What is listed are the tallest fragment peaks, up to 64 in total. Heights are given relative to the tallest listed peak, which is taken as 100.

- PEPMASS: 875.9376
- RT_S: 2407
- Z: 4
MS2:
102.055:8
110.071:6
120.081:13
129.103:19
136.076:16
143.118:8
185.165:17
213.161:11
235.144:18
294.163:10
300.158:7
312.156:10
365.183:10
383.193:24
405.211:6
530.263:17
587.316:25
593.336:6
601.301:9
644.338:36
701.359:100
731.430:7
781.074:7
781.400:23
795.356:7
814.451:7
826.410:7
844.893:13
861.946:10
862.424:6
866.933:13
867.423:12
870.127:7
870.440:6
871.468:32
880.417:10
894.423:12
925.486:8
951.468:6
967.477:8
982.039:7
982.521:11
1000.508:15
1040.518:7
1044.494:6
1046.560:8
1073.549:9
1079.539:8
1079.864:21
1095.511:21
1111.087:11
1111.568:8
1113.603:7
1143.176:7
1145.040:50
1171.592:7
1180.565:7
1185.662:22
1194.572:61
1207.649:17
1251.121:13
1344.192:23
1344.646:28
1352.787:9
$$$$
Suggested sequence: (-17.03)-QVTAFAPGNHAINFIDEHDEVVIEGIGGPSGQAK, 90%
Modified residues: cyclisation to pyroglutamate on the N-terminus
Molecular formula: C155H234N42O51
Calculated mass: 3499.7008 Da
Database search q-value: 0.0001
Organism: Methanococcus maripaludis
Neutral mass: 3499.721 Da
Peak labels:
701.359  y8
1194.572  b22^2
1145.040  b21^2
644.338  y7
871.468  y10
587.316  y6
383.193  b4
1095.511  b20^2
129.103  y1-18
530.263  b5
185.165  int(VI-28)
1000.508  y11
1251.121  b23^2
120.081  imm. F
213.161  int(VI)
365.183  b4-18
312.156  b3
294.163  y6^2
601.301  b6
102.055  imm. E
967.477  y28^3
814.451  y9
300.158  int(IEG)
1113.603  y12
110.071  imm. H

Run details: Organisms in this study: Nitratidesulfovibrio vulgaris str. Hildenborough and Methanococcus maripaludis S2. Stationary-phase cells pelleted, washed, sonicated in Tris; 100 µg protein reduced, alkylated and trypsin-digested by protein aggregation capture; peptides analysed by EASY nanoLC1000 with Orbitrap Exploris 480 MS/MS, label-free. Experimental condition: treatment: monoculture; material: whole cells; medium: CCMA medium, anaerobic, 37 °C; time: stationary phase. Cleaved with trypsin. Measured on Orbitrap Exploris 480 (HCD).